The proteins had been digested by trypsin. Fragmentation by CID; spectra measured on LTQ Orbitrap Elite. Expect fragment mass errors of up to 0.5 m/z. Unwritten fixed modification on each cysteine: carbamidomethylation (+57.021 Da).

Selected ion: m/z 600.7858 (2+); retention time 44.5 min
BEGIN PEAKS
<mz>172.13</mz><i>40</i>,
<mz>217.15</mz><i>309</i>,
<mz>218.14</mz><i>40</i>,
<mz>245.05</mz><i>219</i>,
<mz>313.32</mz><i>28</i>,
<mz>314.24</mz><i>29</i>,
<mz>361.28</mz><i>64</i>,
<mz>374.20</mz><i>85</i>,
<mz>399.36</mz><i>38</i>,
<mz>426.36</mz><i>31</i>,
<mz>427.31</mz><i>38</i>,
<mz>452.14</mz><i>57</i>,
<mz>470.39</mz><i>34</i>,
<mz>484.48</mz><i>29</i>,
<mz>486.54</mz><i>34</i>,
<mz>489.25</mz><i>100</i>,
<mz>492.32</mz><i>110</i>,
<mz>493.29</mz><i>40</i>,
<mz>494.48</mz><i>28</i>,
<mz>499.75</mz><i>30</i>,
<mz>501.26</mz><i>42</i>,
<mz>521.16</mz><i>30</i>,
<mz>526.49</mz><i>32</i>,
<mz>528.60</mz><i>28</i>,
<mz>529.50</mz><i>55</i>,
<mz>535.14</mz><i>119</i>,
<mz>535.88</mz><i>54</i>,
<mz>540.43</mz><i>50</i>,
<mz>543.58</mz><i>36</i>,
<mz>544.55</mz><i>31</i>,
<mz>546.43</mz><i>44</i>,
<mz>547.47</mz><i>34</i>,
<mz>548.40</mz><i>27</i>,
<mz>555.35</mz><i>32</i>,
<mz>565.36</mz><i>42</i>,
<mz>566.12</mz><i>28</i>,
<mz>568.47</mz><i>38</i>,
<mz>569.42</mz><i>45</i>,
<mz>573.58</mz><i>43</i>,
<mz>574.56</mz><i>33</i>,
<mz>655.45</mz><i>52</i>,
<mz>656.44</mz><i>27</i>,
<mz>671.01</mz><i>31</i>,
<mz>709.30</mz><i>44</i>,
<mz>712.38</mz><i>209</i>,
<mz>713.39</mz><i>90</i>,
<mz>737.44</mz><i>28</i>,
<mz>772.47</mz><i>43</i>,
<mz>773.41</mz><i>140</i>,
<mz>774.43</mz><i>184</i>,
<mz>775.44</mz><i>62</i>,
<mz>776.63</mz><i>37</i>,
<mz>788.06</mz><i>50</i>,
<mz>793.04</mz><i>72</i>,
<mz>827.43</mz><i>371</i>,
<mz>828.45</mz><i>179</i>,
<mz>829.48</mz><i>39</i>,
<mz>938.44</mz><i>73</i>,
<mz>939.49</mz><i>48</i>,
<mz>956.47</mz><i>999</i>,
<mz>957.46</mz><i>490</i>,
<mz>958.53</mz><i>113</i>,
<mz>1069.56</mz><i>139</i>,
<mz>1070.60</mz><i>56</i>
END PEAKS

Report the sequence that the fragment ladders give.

In neutral form, the 2+ precursor at m/z 600.7858 has a mass of 1199.557 Da.

Series: y; read from: C-terminus; start: water plus a proton (19.018):
y ion 361.28: +342.26 = perhaps R + W (order unknown)
y ion 492.32: +131.04 = M
y ion 655.45: +163.13 = Y
y ion 712.38: +56.93 = G
y ion 827.43: +115.05 = D
y ion 956.47: +129.04 = E
y ion 1069.56: +113.09 = L/I
Between the last y ion and the whole peptide (MH+): 131.00 = M

b-ion ladder, read starting at the N-terminus, from a single proton (1.007):
b2 245.05: +244.04 = perhaps D + E, or F + P, or L/I + M, or M(+15.99) + P (order unknown)
b3 374.20: +129.15 = E
b4 489.25: +115.05 = D
b6 709.30: +220.05 = perhaps G + Y (order unknown)

Together the steps give MLEDGYM[342.26 Da], with each open stretch written as its mass. Each L may be isoleucine.

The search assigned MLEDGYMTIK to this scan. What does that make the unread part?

TIK weighs 342.227, for the gap of 342.26.
Calculated mass 1199.557 Da; observed 1199.557 Da.

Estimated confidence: confident, 99%
Peak assignments: [(217.15, "a2"), (245.05, "b2"), (361.28, "y3"), (374.20, "b3"), (489.25, "b4"), (492.32, "y4"), (493.29, "y4 iso1"), (535.14, "y9 2+"), (655.45, "y5"), (656.44, "y5 iso1"), (709.30, "b6"), (712.38, "y6"), (713.39, "y6 iso1"), (827.43, "y7"), (828.45, "y7 iso1"), (938.44, "y8-H2O"), (956.47, "y8"), (957.46, "y8 iso1"), (1069.56, "y9"), (1070.60, "y9 iso1")]